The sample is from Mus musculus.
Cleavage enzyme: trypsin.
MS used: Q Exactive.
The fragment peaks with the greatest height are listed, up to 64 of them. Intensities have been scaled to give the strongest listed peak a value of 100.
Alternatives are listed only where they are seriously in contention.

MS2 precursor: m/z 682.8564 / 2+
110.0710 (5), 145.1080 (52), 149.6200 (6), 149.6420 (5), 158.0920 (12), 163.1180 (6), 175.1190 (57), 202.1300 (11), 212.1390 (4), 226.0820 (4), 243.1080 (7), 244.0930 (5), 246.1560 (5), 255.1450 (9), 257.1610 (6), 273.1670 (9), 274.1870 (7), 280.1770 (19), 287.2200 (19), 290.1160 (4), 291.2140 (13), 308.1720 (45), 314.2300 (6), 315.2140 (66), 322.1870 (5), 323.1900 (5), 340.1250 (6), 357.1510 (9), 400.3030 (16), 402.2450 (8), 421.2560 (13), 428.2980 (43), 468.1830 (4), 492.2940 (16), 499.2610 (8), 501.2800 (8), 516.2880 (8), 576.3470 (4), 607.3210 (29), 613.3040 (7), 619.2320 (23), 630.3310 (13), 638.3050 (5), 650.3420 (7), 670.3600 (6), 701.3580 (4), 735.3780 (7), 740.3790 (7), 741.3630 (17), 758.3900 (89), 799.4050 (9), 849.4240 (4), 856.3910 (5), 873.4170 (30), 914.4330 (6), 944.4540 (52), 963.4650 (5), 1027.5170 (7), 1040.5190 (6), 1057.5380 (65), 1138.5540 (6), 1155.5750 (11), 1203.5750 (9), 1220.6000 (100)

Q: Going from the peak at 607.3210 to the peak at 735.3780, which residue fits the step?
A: Observed difference: 128.0570. Matching residue: glutamine (Q). Residue mass: 128.0586.

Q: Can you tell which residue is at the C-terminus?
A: Arginine (R)

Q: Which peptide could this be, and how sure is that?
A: (itraq4)-YLADQNNQVR (0.99)

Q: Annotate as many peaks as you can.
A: 145.1080 is cleaved tag, 158.0920 is y1-NH3, 175.1190 is y1, 243.1080 is internal QN, 244.0930 is internal DQ, 257.1610 is y2-NH3, 274.1870 is y2, 280.1770 is a1, 308.1720 is b1, 357.1510 is internal QNN, 402.2450 is y3, 421.2560 is b2, 492.2940 is b3, 499.2610 is y4-NH3, 516.2880 is y4, 607.3210 is b4, 613.3040 is y5-NH3, 630.3310 is y5, 735.3780 is b5, 741.3630 is y6-NH3, 758.3900 is y6, 849.4240 is b6, 856.3910 is y7-NH3, 873.4170 is y7, 944.4540 is y8, 963.4650 is b7, 1040.5190 is y9-NH3, 1057.5380 is y9